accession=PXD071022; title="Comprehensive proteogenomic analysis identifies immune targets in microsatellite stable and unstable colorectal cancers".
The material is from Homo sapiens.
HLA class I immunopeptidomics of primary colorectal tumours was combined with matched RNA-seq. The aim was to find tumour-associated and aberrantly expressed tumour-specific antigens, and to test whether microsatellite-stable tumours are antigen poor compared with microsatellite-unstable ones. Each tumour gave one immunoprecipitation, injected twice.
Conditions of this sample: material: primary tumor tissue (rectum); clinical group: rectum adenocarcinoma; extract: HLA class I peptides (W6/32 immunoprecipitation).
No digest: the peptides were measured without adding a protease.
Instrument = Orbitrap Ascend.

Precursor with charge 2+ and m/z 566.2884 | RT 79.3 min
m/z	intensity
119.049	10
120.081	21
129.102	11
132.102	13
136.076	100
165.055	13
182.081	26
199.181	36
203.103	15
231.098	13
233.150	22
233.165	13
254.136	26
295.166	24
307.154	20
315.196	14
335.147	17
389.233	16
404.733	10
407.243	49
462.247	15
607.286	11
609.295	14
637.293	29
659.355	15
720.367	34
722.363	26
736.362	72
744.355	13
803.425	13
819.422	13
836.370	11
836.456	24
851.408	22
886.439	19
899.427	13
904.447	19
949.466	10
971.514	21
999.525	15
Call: HAAEDIVYTL
Confidence in the match: high, 90%
Other candidates: none
PTMs: none | Elemental formula: C51H78N12O17 | Error: +1.3 ppm | Share of listed intensity explained: 28% | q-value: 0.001 | Protein's organism: Homo sapiens | Neutral mass: 1130.562 Da
Peak identities:
119.049	10	n/a
120.081	21	n/a
129.102	11	n/a
132.102	13	y1
136.076	100	imm Y
165.055	13	n/a
182.081	26	n/a
199.181	36	n/a
203.103	15	n/a
231.098	13	n/a
233.150	22	y2
233.165	13	n/a
254.136	26	n/a
295.166	24	n/a
307.154	20	n/a
315.196	14	n/a
335.147	17	n/a
389.233	16	n/a
404.733	10	n/a
407.243	49	n/a
462.247	15	n/a
607.286	11	n/a
609.295	14	n/a
637.293	29	b6
659.355	15	n/a
720.367	34	n/a
722.363	26	n/a
736.362	72	b7
744.355	13	n/a
803.425	13	n/a
819.422	13	n/a
836.370	11	n/a
836.456	24	n/a
851.408	22	n/a
886.439	19	n/a
899.427	13	b8
904.447	19	n/a
949.466	10	n/a
971.514	21	n/a
999.525	15	n/a